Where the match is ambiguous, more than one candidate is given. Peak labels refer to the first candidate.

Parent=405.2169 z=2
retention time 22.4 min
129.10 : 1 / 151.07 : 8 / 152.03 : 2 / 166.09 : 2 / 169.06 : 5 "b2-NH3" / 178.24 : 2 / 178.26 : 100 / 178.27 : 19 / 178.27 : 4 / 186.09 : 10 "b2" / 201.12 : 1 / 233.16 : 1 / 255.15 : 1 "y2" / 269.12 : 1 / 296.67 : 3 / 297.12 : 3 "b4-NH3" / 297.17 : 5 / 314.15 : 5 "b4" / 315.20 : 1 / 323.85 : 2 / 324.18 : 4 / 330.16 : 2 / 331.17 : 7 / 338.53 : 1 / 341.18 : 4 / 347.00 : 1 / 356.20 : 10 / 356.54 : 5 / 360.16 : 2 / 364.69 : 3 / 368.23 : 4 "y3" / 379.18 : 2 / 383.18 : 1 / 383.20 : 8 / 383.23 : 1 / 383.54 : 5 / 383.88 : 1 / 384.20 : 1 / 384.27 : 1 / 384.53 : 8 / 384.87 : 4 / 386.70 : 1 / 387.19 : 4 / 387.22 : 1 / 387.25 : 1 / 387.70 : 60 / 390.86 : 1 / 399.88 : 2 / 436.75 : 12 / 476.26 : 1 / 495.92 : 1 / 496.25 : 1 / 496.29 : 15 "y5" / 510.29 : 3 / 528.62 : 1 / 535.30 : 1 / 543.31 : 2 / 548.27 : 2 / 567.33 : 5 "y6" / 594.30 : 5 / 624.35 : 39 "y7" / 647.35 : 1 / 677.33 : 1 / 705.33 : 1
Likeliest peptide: GQGAGALVH
ID confidence: 0.99
Mods: none
Formula: C34H56N12O11
Calculated mass: 808.4192 Da
Intensity explained: 21%
Order not fixed by the main ion series: G1-Q2, G5-A6, V8-H9

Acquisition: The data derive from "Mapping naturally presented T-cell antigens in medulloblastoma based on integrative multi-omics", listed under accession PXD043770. Species sampled: Homo sapiens. Experimental condition: material: brain tumor tissue; clinical group: medulloblastoma; extract: HLA class I immunoprecipitation (W6/32). Prep note: protease digestion skipped. The instrument in this experiment was Orbitrap Fusion Lumos; ions were fragmented by CID.